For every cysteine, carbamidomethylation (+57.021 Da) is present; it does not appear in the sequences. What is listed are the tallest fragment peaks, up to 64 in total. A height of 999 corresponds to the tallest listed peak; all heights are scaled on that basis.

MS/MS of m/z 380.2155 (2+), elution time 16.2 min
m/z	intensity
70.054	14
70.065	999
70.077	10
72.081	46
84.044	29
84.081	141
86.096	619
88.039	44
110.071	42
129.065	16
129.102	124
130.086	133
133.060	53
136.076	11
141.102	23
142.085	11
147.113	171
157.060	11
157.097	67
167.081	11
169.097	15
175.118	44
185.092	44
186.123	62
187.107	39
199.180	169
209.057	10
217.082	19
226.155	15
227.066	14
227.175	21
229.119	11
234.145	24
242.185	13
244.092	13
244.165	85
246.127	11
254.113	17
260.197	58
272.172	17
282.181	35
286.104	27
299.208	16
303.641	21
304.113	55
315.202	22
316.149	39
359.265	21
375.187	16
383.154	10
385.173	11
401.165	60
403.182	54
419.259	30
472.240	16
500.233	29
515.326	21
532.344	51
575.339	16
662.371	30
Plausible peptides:
* PSSEVIK (moderate)
Precursor neutral mass: 758.416 Da
Identified fragments: immonium P (70.07); immonium L/I (86.10); y1 (147.11); immonium K-NH3 (84.08); y1-NH3 (130.09); y1-H2O (129.10); a2 (157.10); b4 (401.17); y2 (260.20); int. SSE (304.11); int. SSEV (403.18); immonium V (72.08); b2 (185.09); int. SEV (316.15); y6 (662.37); b5 (500.23); immonium E-H2O (84.04); int. SSE-H2O (286.10); y3 (359.27); int. SE (217.08); b3-H2O (254.11); y5 (575.34); a5 (472.24); y2-H2O (242.19); int. EV (229.12); b2-H2O (167.08); b4-H2O (383.15)

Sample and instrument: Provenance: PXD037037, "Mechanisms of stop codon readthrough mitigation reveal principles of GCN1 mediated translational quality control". Species listed for the study: Caenorhabditis elegans and Homo sapiens. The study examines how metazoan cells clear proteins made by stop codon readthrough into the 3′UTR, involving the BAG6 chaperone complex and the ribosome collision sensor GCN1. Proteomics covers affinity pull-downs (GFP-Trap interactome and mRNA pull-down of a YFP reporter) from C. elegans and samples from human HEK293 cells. Protein digestion was performed with trypsin. Mass spectrometer Q Exactive HF, fragmentation HCD.